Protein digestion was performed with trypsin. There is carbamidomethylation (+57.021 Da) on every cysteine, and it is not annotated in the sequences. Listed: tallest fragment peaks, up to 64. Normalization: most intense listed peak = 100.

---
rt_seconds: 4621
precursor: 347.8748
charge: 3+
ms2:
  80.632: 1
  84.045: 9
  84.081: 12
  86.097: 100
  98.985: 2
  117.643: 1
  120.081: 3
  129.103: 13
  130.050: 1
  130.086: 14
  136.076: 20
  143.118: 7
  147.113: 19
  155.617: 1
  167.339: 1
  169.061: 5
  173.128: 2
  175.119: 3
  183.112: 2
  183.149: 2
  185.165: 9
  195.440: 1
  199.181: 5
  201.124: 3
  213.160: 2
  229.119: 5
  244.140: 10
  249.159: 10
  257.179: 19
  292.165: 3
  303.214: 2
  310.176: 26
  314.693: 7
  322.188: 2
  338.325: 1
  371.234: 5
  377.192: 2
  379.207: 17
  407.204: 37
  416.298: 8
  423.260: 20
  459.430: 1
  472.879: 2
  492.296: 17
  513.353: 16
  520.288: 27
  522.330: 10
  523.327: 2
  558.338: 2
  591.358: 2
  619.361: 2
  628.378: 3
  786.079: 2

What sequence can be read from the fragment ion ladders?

The precursor has m/z 347.8748 and charge 3+, which gives a neutral mass of 1040.603 Da.

Stepping through the y ions from the C-terminus, beginning from water plus a proton (19.018):
y1 147.113: +128.095 = K
y2 310.176: +163.063 = Y
y3 423.260: +113.084 = L/I
y4 522.330: +99.070 = V
From the final y ion to the whole peptide (MH+): 519.28 = a gap that this step does not resolve

From a start of one proton (1.007), the b ions read from the N-terminal end:
b2 244.140: +243.133 = a gap consistent with D + K, or R + S
b3 407.204: +163.064 = Y
b4 520.288: +113.084 = L/I
b5 619.361: +99.073 = V
From the end of the b ladder to the whole peptide (MH+, less water): 404.24 = a gap that this step does not resolve

That gives <243.133>YLVLYK; these steps do not settle the rest. Read L as L or I.

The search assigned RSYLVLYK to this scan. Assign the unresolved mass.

RS accounts for the 243.133 gap (calc. 243.133).
Its calculated mass is 1040.602 Da, and the precursor gives 1040.603.

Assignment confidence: 99%
What each peak is:
84.08 immonium K-NH3
86.10 immonium L/I
129.10 y1-H2O+
130.09 y1-NH3+
136.08 immonium Y
147.11 y1+
185.17 int(LV-CO)
213.16 int(LV)
244.14 b2+
292.17 y2-H2O+
310.18 y2+
379.21 a3+
407.20 b3+
423.26 y3+
492.30 a4+
520.29 b4+
522.33 y4+
591.36 a5+
619.36 b5+